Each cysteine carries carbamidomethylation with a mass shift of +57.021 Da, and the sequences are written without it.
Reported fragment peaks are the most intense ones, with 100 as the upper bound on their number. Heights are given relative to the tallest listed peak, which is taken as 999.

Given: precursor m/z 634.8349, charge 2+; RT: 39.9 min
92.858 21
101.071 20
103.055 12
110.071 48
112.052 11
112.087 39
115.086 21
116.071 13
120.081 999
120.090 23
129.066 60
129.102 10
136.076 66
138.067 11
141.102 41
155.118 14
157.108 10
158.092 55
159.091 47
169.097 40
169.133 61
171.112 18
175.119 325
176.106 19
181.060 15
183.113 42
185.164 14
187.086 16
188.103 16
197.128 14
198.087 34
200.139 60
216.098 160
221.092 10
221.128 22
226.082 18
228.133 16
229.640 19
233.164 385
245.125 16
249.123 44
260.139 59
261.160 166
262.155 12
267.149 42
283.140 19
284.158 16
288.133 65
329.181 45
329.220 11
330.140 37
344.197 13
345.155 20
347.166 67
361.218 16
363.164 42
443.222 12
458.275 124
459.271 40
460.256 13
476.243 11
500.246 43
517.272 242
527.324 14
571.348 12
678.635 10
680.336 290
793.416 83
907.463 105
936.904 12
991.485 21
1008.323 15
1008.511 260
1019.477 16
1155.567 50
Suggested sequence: IFTNLYGLGDR
Estimated probability: 75%
Lower-ranked matches: IFTNLYGIGDR, 25%
Assigned peaks (best match):
imm. R-NH3: 112.09
imm. F: 120.08
imm. Y: 136.08
y1-H2O+: 157.11
y1-NH3+: 158.09
internal GL: 171.11
y1+: 175.12
internal TN-CO: 188.10
internal TN-H2O: 198.09
internal NL-CO: 200.14
internal TN: 216.10
internal YG: 221.09
internal FT-CO: 221.13
internal NL: 228.13
a2+: 233.16
internal FT: 249.12
b2+: 261.16
internal TNL: 329.18
y3-NH3+: 330.14
b3-H2O+: 344.20
internal FTN-H2O: 345.16
y3+: 347.17
internal FTN: 363.16
y4-NH3+: 443.22
y5-NH3+: 500.25
y5+: 517.27
y6+: 680.34
y7+: 793.42
y8+: 907.46
y9-NH3+: 991.49
y9+: 1008.51

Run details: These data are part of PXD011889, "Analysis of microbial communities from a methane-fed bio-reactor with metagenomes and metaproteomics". The sample: organism: bioreactor microbial community (Methylocystis, Pseudoxanthomonas, Meiothermus); treatment: methane with selenate as electron acceptor. Proteolysis was carried out with trypsin. For these measurements the instrument was Q Exactive Plus and fragmentation was done by HCD.